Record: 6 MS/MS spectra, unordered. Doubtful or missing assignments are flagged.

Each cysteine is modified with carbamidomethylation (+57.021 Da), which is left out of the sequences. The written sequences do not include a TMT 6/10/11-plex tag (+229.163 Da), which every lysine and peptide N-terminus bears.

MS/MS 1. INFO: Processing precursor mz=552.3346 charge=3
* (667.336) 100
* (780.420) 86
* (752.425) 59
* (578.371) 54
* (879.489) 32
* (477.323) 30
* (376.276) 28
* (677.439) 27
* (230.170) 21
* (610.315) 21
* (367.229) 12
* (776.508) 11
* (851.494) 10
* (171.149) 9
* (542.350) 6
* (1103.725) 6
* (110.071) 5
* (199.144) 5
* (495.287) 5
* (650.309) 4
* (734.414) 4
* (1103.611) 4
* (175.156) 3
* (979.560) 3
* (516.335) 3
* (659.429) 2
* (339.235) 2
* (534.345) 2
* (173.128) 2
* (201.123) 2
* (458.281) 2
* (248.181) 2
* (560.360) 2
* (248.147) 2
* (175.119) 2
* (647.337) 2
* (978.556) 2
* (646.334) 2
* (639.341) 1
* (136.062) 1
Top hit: HQDGLVVVTTK
Reliability: secure, 99%
PTMs: only the fixed ones
Chemical formula: C68[13C]8H129N17[15N]2O21
Calculated monoisotopic mass: 1653.9820 Da
Mass error: +0.0 ppm
Explained intensity: 93%
Backbone bonds with an ion: 10 of 10
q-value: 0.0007
Organism: Homo sapiens
Measured neutral mass: 1653.982 Da
Stretches of unproven order: none
Labelled peaks: {"Imm-H": 110.071, "internal VV-CO": 171.149, "internal VT-CO": 173.128, "internal VV": 199.144, "internal VT": 201.123, "cleaved tag": 230.170, "b2++": 248.147, "a1+": 339.235, "b1+": 367.229, "y1+": 376.276, "y2+": 477.323, "b2+": 495.287, "y3-H2O+": 560.360, "y3+": 578.371, "b3+": 610.315, "a4+": 639.341, "b4-NH3+": 650.309, "y4-H2O+": 659.429, "b4+": 667.336, "y4+": 677.439, "a5+": 752.425, "y5+": 776.508, "b5+": 780.420, "a6+": 851.494, "b6+": 879.489, "b7+": 978.556}

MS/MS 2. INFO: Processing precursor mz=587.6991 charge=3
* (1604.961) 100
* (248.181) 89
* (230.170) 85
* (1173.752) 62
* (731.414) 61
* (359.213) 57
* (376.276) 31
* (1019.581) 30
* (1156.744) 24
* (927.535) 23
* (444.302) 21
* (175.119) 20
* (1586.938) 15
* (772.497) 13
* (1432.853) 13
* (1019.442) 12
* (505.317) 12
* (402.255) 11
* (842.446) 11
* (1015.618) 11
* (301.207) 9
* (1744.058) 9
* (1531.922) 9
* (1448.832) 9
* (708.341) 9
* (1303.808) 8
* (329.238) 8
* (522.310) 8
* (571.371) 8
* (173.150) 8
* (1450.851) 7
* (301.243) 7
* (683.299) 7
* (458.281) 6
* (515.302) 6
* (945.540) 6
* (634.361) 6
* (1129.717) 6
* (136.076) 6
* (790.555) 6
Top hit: VEGITNQGKK
Reliability: probable, 90%
PTMs: only the fixed ones
Chemical formula: C69[13C]12H140N17[15N]3O22
Calculated monoisotopic mass: 1760.0765 Da
Mass error: -0.6 ppm
Explained intensity: 20%
Backbone bonds with an ion: 5 of 9
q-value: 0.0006
Organism: Homo sapiens
Measured neutral mass: 1760.075 Da
Stretches of unproven order: I4-Q7, G8-K9
Labelled peaks: {"cleaved tag": 230.170, "a1+": 301.243, "b1+": 329.238, "y1+": 376.276, "b2+": 458.281, "b3+": 515.302, "y3+": 790.555, "y8+": 1303.808, "y9+": 1432.853}

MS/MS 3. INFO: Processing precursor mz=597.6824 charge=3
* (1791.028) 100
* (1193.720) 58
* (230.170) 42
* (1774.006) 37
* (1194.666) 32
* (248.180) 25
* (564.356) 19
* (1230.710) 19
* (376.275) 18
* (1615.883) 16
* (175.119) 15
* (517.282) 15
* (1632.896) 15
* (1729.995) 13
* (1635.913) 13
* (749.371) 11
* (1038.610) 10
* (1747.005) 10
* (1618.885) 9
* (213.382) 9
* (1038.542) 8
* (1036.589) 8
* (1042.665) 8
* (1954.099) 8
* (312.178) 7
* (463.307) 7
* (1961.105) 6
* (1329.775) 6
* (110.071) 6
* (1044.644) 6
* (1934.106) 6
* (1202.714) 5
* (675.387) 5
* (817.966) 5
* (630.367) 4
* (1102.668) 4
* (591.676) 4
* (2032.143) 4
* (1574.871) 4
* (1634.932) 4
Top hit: KNLIDRETGMR
Reliability: uncertain, 60%
Measured neutral mass: 1790.025 Da
Labelled peaks: {"y1+": 175.119, "cleaved tag": 230.170, "precursor-H2O+++": 591.676, "y6+": 749.371, "b5+": 1042.665, "precursor+": 1791.028}

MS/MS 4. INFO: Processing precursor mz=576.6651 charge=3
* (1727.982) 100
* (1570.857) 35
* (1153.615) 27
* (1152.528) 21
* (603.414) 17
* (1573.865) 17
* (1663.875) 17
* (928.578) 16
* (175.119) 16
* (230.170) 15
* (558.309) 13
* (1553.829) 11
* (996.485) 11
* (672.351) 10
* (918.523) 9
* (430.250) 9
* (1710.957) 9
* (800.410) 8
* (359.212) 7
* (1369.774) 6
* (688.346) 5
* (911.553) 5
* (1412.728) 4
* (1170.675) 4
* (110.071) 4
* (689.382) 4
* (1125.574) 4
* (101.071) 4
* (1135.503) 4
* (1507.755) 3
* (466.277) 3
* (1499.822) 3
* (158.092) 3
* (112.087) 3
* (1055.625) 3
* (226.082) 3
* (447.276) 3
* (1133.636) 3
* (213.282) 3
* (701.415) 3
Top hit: EAQNQPIDKAR
Reliability: secure, 99%
PTMs: only the fixed ones
Chemical formula: C68[13C]8H128N20[15N]2O23
Calculated monoisotopic mass: 1726.9732 Da
Mass error: +0.2 ppm
Explained intensity: 55%
Backbone bonds with an ion: 7 of 10
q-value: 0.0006
Organism: Homo sapiens
Measured neutral mass: 1726.973 Da
Stretches of unproven order: P6-D8, K9-A10
Labelled peaks: {"Imm-Q": 101.071, "Imm-R-NH3": 112.087, "y1-NH3+": 158.092, "y1+": 175.119, "cleaved tag": 230.170, "b1+": 359.212, "b2+": 430.250, "b3+": 558.309, "y3+": 603.414, "b4+": 672.351, "y4-NH3+": 701.415, "b5+": 800.410, "y6-NH3+": 911.553, "y6+": 928.578, "b8+": 1125.574, "y8+": 1170.675, "y10+": 1369.774, "precursor+": 1727.982}

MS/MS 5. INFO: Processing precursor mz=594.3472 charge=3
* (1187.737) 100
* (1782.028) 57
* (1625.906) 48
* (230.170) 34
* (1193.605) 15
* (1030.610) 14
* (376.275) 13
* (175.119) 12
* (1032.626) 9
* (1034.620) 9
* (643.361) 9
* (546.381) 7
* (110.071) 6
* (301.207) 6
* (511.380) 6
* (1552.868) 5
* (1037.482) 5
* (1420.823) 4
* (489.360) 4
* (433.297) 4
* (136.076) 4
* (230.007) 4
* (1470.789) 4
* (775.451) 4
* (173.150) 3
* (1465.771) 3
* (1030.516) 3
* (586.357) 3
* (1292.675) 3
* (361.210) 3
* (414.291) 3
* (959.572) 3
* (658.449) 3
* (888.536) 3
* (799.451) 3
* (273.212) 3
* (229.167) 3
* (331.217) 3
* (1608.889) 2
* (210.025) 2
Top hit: MACKEDVLK
Reliability: probable, 90%
PTMs: only the fixed ones
Chemical formula: C69[13C]12H140N15[15N]3O21S2
Calculated monoisotopic mass: 1780.0195 Da
Mass error: +0.1 ppm
Explained intensity: 18%
Backbone bonds with an ion: 4 of 8
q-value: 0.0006
Organism: Homo sapiens
Measured neutral mass: 1780.020 Da
Stretches of unproven order: A2-D6
Labelled peaks: {"cleaved tag": 230.170, "b1+": 361.210, "y1+": 376.275, "y2+": 489.360, "b6+": 1193.605, "b7+": 1292.675, "y8+": 1420.823}

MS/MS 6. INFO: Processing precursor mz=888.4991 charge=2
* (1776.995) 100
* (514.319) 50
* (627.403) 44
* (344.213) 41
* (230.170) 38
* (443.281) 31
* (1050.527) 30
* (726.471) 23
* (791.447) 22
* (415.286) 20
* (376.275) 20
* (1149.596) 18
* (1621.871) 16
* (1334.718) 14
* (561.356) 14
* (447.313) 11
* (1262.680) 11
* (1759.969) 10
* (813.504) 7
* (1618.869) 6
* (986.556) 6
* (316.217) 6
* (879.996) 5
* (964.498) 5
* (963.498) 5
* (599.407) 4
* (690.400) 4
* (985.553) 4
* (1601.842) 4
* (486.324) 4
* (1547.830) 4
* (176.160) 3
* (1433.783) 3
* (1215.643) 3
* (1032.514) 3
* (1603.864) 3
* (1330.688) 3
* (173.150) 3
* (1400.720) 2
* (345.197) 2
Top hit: NVALVSGDTENAK
Reliability: secure, 99%
PTMs: only the fixed ones
Chemical formula: C70[13C]8H132N18[15N]2O26
Calculated monoisotopic mass: 1774.9831 Da
Mass error: +0.3 ppm
Explained intensity: 70%
Backbone bonds with an ion: 11 of 12
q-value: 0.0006
Organism: Homo sapiens
Measured neutral mass: 1774.984 Da
Stretches of unproven order: G7-D8
Labelled peaks: {"cleaved tag": 230.170, "a1+": 316.217, "b1+": 344.213, "y1+": 376.275, "a2+": 415.286, "b2+": 443.281, "y2+": 447.313, "a3+": 486.324, "b3+": 514.319, "y3+": 561.356, "a4+": 599.407, "b4+": 627.403, "y4+": 690.400, "b5+": 726.471, "y5+": 791.447, "b6+": 813.504, "y7+": 963.498, "y7+ iso1": 964.498, "b8+": 985.553, "y8-H2O+": 1032.514, "y8+": 1050.527, "y9+": 1149.596, "b10+": 1215.643, "y10+": 1262.680, "b12+": 1400.720}

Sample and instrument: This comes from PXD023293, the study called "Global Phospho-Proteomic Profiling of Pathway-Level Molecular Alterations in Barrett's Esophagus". Biological source: Homo sapiens. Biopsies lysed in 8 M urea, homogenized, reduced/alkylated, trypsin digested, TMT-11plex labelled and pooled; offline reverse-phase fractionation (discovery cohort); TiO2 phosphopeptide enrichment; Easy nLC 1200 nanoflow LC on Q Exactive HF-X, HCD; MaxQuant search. The digestion used trypsin. Which instrument? Q Exactive HF-X. Peaks come from MaxQuant's processed lists, in which most multiply charged fragments are given as 1+.